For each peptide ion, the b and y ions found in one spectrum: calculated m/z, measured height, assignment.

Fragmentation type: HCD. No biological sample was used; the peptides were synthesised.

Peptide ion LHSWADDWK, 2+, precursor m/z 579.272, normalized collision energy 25
147.113 6 y1
251.150 79 b2
298.153 1 b5^2
333.192 51 y2
338.182 11 b3
448.219 7 y3
522.730 52 y8^2
524.262 2 b4
563.246 4 y4
595.299 2 b5
634.283 5 y5
710.326 6 b6
820.362 16 y6
825.353 29 b7
907.394 100 y7
1011.432 5 b8
1044.453 2 y8

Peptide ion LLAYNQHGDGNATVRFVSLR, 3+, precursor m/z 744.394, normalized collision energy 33
175.119 35 y1
227.175 60 b2
298.213 37 b3
610.349 78 y11^2
667.862 14 y12^2
696.373 99 y13^2
703.377 8 b6
764.903 100 y14^2
828.932 31 y15^2
840.436 7 b7
885.953 66 y16^2
967.485 31 y17^2
1003.004 57 y18^2

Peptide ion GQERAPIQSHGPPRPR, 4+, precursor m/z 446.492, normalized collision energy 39
175.119 94 y1
186.087 35 b2
271.638 22 b5^2
272.172 38 y2
301.835 14 y8^3
311.693 24 y5^2
320.164 21 b6^2
340.204 78 y6^2
408.733 41 y7^2
452.249 90 y8^2
471.231 49 b4
490.280 24 y13^3
516.278 58 y9^2
525.326 26 y4
533.294 29 y14^3
542.268 100 b5
572.820 32 y10^2
622.378 38 y5
679.400 29 y6
752.405 22 b7
816.459 24 y7